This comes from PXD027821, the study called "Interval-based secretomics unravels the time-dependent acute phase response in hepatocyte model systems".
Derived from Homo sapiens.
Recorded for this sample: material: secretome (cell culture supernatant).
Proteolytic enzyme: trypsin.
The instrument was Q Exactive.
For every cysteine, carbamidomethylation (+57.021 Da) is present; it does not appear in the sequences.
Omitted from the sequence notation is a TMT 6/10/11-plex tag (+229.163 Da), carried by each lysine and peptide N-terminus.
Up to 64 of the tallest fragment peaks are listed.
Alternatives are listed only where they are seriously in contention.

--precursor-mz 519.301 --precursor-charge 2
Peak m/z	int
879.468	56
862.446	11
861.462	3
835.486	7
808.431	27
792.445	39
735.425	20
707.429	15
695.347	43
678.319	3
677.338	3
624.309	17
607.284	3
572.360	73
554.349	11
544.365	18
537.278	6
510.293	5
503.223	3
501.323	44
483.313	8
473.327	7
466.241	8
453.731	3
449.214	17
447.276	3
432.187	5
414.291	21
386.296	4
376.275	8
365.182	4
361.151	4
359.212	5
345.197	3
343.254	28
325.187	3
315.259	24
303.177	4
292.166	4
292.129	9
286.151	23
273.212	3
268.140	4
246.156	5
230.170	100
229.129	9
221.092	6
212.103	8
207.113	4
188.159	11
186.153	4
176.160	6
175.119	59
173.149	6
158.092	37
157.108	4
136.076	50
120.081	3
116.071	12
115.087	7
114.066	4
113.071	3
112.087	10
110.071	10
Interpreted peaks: 175.119 is y1 +R; 246.156 is y2 +A; 303.177 is y3 +G; 466.241 is y4 +Y; 537.278 is y5 +A; 624.309 is y6 +S; 695.347 is y7 +A; 343.254 is b1 +L; 414.291 is b2 +A; 501.323 is b3 +S; 572.360 is b4 +A; 735.425 is b5 +Y; 792.445 is b6 +G; 157.108 is y1-H2O; 158.092 is y1-NH3; 229.129 is y2-NH3; 286.151 is y3-NH3; 449.214 is y4-NH3; 607.284 is y6-NH3; 677.338 is y7-H2O; 678.319 is y7-NH3; 483.313 is b3-H2O; 554.349 is b4-H2O; 315.259 is a1; 386.296 is a2; 473.327 is a3; 544.365 is a4; 707.429 is a5; 510.293 is precursor-H2O++; 221.092 is internal YG; 292.129 is internal AYG; 112.087 is imm(R-NH3); 136.076 is imm(Y); 230.170 is cleaved tag
Sequence: LASAYGAR (near certain, 99%)
Molecular formula: C43[13C]4H77N12[15N]O13
Calculated monoisotopic mass: 1036.5868 Da
Backbone bonds with an ion: 7 of 7
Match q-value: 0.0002
Observed mass: 1036.587 Da
Order not fixed by the main ion series: none